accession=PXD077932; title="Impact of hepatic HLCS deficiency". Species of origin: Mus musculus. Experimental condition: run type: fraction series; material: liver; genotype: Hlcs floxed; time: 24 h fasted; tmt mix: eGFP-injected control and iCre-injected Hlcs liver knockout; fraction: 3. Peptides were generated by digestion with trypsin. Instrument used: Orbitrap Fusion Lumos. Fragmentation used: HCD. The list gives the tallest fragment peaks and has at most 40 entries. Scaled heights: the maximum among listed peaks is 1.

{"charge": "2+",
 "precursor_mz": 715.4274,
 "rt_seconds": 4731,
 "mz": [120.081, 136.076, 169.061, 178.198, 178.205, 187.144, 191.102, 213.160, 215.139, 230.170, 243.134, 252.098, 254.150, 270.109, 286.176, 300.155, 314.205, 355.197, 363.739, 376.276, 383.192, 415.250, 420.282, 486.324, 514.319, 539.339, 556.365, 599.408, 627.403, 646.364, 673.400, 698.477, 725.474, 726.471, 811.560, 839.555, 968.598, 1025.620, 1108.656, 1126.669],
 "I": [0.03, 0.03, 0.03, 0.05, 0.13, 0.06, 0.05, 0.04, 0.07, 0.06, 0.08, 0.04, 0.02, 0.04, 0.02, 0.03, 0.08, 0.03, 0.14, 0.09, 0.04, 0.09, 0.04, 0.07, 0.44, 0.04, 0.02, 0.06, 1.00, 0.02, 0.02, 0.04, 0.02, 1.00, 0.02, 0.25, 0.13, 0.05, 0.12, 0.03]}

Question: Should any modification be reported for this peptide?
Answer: Yes. Mods: a TMT 6/10/11-plex tag on the N-terminus.

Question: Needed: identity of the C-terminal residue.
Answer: Alanine, i.e. A.

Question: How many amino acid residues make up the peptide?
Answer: It has 13 residues.

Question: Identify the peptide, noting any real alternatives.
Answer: [TMT6plex]-GGAVIVLEGTLTA, probability 99%

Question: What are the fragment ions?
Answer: y2 191.102, b3 415.250, b4 514.319, b5 627.403, b6 726.471, b7 839.555, b8 968.598, b9 1025.620, b10 1126.669, y3-18 286.176, b10-18 1108.656, a4 486.324, a5 599.408, a6 698.477, a7 811.560, internal-TL-28 187.144, internal-VI 213.160, internal-TL 215.139, internal-LE 243.134, internal-LEG 300.155, cleaved tag 230.170